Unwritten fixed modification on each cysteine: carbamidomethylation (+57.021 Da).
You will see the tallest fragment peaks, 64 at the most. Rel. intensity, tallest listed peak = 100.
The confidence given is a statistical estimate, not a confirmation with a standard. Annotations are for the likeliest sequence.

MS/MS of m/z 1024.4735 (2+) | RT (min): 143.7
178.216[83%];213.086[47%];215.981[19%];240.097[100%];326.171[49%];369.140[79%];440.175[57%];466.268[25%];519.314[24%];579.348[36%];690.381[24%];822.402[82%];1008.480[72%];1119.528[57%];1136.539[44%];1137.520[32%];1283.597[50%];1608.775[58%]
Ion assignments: internal-PD 213.086, b2 240.097, internal-PDL 326.171, b3 369.140, b4 440.175, y7 822.402, y8 1008.480, y9 1136.539, y10 1283.597, y13 1608.775
Ranking:
  (-17.03)-QQEAPDLFQWLCSDSLK (0.90)
Elemental formula: C91H134N22O30S; Calculated monoisotopic mass: 2046.9357 Da; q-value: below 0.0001; Organism: Homo sapiens; Measured neutral mass: 2046.932 Da

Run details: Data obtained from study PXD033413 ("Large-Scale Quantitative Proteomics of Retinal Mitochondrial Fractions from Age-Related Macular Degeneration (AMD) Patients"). Sample source (organism): Homo sapiens. Recorded for this sample: material: retinal pigment epithelium, organelle-enriched fraction; clinical group: early AMD (Minnesota Grading System stage 2). The peptides come from proteins digested with trypsin. Run on Orbitrap Fusion Lumos.